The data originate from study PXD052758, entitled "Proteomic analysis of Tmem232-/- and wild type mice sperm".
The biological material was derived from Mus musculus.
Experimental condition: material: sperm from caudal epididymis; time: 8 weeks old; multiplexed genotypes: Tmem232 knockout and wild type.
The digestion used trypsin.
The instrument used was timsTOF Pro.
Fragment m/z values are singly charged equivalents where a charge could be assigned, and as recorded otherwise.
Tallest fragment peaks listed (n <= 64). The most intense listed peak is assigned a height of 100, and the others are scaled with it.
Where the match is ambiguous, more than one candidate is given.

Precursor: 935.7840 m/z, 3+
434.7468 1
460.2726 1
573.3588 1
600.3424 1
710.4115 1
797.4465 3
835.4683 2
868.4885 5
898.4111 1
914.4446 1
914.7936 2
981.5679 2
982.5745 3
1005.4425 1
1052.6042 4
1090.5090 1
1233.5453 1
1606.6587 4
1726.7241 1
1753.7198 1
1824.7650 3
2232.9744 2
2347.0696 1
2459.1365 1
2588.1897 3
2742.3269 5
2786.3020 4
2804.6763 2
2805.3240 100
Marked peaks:
* 460.2726 = y4
* 573.3588 = y5 +L
* 710.4115 = y6 +H
* 797.4465 = y7 +S
* 868.4885 = y8 +A
* 434.7468 = y8++
* 981.5679 = y9 +L
* 1052.6042 = y10 +A
* 600.3424 = y11++ +F
* 1005.4425 = b9
* 1233.5453 = b11 +LD
* 1606.6587 = b14 +DEE
* 1753.7198 = b15 +F
* 1824.7650 = b16 +A
* 2232.9744 = b20
* 2459.1365 = b22 +LI
* 2588.1897 = b23 +E
* 914.4446 = prec-CH4SO+++
* 2805.3240 = prec
Proposed peptide: LSDVDRDGM[+15.9949]LDDEEFALASHLIEAK [0.99]
Calculated mass: 2804.3175 Da | Precursor mass error: +4.5 ppm | Explained intensity: 87% | Cleavages seen: 12 of 24 | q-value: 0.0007 | Protein: EH domain-containing protein 2 (Ehd2, Q8BH64) | Position in protein: 492-516